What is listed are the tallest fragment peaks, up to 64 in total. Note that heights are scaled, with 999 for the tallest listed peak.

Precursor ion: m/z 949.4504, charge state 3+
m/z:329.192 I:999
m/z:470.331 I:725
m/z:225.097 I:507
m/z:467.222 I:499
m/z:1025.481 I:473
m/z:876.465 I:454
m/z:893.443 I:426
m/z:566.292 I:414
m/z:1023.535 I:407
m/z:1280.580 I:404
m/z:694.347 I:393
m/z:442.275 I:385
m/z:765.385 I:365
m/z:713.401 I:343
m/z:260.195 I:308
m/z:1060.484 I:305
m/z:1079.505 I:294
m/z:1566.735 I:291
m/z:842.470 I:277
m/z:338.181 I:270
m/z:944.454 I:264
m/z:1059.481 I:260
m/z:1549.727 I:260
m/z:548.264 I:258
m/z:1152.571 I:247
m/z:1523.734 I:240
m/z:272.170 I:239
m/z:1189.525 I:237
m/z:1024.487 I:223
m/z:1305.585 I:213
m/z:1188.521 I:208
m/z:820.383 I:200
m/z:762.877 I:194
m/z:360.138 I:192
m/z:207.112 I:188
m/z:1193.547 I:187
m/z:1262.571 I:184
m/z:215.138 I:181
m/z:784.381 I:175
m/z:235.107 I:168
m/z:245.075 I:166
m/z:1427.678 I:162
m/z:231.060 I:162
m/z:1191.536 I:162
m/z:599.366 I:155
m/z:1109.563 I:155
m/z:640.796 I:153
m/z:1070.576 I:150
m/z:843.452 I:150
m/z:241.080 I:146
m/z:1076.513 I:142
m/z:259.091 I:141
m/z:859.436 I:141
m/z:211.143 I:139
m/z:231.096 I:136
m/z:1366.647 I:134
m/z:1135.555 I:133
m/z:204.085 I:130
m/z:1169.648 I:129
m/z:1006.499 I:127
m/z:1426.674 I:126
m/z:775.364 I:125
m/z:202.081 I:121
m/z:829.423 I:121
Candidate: SHLEVQAQGENSPSTEEFYNR(cit)IGPR
Certainty: good
Lower-ranked matches: none
Elemental formula: C121H184N36O44
Monoisotopic mass: 2845.3267 Da
Precursor mass error: +0.9 ppm
Backbone bonds with an ion: 17 of 24
Source protein: Uncharacterized protein (A0A671YKG0)
Residues: 155-179
Observed mass: 2845.329 Da
Annotation: 329.192 (y3), 225.097 (b2), 467.222 (b4), 876.465 (y7), 893.443 (b8), 566.292 (b5), 1023.535 (y8), 1280.580 (b12), 694.347 (b6), 442.275 (y4), 765.385 (b7), 713.401 (y6), 1079.505 (b10), 1566.735 (y13), 338.181 (b3), 1549.727 (y13-NH3), 1152.571 (y9), 272.170 (y2), 360.138 (internal TEE), 1193.547 (b11), 1262.571 (b12-H2O), 640.796 (b12++), 241.080 (internal EE-H2O), 259.091 (internal EE), 859.436 (y7-NH3), 231.096 (internal TE), 1135.555 (y9-NH3), 1006.499 (y8-NH3), 775.364 (y13-NH3++), 202.081 (internal NS)

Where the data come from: Sample source (organism): Sparus aurata. Protein cleavage by trypsin. Spectra were acquired on Q Exactive.